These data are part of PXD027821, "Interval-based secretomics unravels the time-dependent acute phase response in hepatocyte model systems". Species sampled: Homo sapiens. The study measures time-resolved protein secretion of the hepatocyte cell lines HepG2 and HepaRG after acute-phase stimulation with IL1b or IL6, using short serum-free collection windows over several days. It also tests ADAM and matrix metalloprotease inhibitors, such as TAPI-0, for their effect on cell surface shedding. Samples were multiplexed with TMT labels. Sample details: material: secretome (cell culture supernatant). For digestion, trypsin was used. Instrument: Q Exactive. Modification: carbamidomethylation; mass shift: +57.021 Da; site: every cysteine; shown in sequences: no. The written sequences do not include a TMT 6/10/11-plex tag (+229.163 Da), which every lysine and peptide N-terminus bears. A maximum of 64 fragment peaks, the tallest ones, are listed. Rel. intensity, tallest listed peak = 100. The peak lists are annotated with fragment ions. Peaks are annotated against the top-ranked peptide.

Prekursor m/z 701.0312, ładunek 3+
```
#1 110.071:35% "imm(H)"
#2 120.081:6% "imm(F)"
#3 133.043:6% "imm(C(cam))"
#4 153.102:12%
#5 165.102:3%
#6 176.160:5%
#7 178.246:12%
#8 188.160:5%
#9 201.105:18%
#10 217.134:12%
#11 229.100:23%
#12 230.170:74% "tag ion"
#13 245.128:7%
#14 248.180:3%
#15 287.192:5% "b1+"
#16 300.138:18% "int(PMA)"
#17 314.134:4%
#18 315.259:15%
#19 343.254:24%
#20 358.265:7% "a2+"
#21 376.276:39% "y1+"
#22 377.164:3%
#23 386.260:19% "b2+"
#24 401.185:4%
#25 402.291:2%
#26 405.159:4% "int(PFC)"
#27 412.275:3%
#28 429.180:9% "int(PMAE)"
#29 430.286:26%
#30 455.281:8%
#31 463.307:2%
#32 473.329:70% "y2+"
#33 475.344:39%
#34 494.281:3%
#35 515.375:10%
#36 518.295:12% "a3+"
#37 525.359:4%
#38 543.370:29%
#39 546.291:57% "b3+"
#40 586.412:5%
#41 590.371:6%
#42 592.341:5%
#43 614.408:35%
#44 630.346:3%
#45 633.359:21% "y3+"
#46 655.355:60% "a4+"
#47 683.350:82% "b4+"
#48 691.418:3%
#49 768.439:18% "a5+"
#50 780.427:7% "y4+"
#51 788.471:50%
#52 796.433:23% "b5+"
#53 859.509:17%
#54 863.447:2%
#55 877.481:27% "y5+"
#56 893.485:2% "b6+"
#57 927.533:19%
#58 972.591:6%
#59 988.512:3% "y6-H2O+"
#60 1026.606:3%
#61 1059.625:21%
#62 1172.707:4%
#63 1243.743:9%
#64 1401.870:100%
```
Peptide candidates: {"GVCHIPMAEPFCPK": "99%"}
Chemical formula: C88[13C]8H151N21[15N]2O23S3; Theoretical neutral mass: 2100.0724 Da; Precursor mass error: -0.3 ppm; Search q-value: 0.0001; Protein: S-methyl-5'-thioadenosine phosphorylase (MTAP, Q13126); Protein positions: 134-147; Species: Homo sapiens; Observed mass: 2100.072 Da